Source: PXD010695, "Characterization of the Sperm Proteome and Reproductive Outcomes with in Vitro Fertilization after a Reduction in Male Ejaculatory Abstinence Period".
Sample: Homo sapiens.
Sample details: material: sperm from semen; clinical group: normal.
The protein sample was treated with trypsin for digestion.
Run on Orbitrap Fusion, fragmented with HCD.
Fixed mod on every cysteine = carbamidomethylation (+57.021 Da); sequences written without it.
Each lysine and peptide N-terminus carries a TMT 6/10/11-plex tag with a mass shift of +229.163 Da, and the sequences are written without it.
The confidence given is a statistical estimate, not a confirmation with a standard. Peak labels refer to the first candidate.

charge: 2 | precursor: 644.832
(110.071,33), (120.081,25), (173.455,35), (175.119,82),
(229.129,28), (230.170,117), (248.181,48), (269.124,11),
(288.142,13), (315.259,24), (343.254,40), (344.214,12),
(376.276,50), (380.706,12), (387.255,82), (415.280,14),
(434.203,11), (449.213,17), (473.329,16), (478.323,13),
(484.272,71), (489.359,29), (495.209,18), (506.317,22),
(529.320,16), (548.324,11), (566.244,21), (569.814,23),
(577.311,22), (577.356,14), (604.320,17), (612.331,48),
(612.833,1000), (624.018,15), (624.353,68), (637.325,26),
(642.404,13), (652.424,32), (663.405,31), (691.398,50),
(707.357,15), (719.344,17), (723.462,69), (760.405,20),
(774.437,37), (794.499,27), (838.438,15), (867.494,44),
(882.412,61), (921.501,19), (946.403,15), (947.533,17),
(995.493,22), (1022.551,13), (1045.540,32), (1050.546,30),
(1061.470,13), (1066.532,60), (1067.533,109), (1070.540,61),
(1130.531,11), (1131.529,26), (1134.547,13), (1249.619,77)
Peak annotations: 175.119 = y1 +R, 946.403 = y7, 343.254 = b1 +L, 506.317 = b2 +Y, 577.356 = b3 +A, 691.398 = b4 +N, 838.438 = b5 +M(ox), 434.203 = y3-NH3, 719.344 = y6-CH4SO, 882.412 = y7-CH4SO, 774.437 = b5-CH4SO, 921.501 = b6-CH4SO, 1050.546 = b7-CH4SO, 315.259 = a1, 478.323 = a2, 663.405 = a4, 612.833 = prec-CH4SO++, 120.081 = immonium F, 230.170 = intact tag
Leading candidate: LYANM(ox)FER (probable)
Molecular formula: C55[13C]4H90N13[15N]O16S
Intensity explained: 53%
Bonds covered: 6 of 7
Protein: Peptidyl-prolyl cis-trans isomerase FKBP4 (FKBP4, Q02790)
Location: 410-417
Neutral mass: 1287.649 Da